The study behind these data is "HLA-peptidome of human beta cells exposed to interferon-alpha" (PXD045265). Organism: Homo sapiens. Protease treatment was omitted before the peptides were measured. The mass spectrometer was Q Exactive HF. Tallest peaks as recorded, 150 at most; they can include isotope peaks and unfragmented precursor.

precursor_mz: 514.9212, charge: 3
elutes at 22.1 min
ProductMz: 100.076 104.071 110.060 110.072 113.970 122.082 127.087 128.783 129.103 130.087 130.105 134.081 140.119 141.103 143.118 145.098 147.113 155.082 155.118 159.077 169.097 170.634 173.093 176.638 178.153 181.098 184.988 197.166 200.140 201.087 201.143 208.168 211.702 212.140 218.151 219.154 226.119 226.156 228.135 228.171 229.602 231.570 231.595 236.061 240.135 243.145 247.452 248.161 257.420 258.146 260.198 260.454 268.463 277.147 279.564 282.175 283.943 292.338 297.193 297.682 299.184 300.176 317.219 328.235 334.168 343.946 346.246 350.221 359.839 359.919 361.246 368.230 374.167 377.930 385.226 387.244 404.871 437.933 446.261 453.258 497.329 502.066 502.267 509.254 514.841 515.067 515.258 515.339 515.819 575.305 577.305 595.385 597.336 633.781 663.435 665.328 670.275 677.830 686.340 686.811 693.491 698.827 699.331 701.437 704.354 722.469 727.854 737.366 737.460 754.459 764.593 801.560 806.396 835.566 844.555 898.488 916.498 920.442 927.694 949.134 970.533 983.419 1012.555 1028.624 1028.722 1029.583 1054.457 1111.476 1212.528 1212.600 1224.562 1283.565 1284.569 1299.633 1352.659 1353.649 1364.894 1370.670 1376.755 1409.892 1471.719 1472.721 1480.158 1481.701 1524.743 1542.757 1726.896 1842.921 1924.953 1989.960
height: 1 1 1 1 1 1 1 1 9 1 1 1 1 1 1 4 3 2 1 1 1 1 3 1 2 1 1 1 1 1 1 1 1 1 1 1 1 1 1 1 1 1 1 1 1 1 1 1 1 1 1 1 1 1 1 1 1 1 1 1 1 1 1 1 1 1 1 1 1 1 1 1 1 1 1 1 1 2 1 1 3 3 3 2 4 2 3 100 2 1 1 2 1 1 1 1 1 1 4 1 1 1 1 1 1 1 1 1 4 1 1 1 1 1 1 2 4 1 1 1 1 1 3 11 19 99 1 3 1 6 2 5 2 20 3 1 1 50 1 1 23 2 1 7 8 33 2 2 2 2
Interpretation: ATASHRNTEEEGLK (99%)
Modified residues: none
Calculated mass: 1541.7434 Da
Matched intensity: 35%
Backbone bonds with an ion: 10 of 13
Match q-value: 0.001
Protein match: Bcl-2-associated transcription factor 1 (BCLAF1, Q9NYF8)
Measured neutral mass: 1541.742 Da
Peak identities: H immonium 110.072; y1-H2O 129.103; y1-NH3 130.087; y1-H2O isotope 130.105; a2 145.098; y1 147.113; b2-H2O 155.082; b2 173.093; b3-H2O 226.119; y2 260.198; y3 317.219; y4 446.261; y5 575.305; y6-H2O 686.340; b13^2+ 698.827; y6 704.354; y13-NH3^2+ 727.854; y10 1212.600; b12 1283.565; b12 isotope 1284.569; y11 1299.633; y12-H2O 1352.659; y12 1370.670; y13 1471.719; y13 isotope 1472.721; precursor 1542.757